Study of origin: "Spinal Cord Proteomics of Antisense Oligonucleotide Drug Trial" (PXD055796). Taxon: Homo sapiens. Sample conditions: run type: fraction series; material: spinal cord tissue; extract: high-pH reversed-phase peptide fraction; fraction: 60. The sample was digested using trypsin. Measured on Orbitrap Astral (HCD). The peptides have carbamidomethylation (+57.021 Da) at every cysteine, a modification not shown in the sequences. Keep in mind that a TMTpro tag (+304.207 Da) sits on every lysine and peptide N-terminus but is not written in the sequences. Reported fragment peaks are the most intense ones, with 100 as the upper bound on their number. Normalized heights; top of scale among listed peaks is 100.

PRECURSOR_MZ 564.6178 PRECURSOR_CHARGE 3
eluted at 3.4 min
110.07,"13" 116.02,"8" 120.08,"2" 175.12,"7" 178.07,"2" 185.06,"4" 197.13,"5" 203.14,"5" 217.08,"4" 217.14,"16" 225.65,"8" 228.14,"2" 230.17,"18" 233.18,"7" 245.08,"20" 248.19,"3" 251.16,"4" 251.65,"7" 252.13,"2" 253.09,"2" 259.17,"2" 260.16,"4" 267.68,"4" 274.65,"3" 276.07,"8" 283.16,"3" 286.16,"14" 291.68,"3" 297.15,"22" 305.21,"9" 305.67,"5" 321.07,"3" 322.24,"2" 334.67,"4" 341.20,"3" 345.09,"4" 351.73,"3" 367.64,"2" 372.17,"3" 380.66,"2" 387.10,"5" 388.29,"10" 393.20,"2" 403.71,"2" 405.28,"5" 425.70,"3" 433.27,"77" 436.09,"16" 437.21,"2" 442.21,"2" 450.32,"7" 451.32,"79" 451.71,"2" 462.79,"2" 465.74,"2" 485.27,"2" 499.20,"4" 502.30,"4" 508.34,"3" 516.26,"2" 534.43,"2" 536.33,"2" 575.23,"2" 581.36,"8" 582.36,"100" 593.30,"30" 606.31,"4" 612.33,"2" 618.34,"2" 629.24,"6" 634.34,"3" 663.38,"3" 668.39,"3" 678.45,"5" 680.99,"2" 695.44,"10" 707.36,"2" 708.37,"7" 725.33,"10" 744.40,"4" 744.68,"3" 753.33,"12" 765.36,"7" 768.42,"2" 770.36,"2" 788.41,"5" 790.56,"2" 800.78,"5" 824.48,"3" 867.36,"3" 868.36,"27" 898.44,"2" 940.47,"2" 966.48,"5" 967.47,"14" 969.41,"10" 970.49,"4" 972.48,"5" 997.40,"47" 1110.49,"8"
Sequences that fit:
- QCCDEIMK: firm
Elemental formula: C57[13C]14H120N14[15N]4O22S3; Calculated mass: 1690.8338 Da; Error: -1.3 ppm; Backbone bonds with an ion: 7 of 7; Measured neutral mass: 1690.832 Da
Assignments:
217.08,internal DE-CO
245.08,internal DE
276.07,internal CD
291.68,y2++
305.21,cleaved tag
321.07,internal CC
405.28,a1
433.27,b1
436.09,internal CCD
451.32,y1
582.36,y2
593.30,b2
695.44,y3
725.33,a3
753.33,b3
824.48,y4
868.36,b4
969.41,a5
997.40,b5
1110.49,b6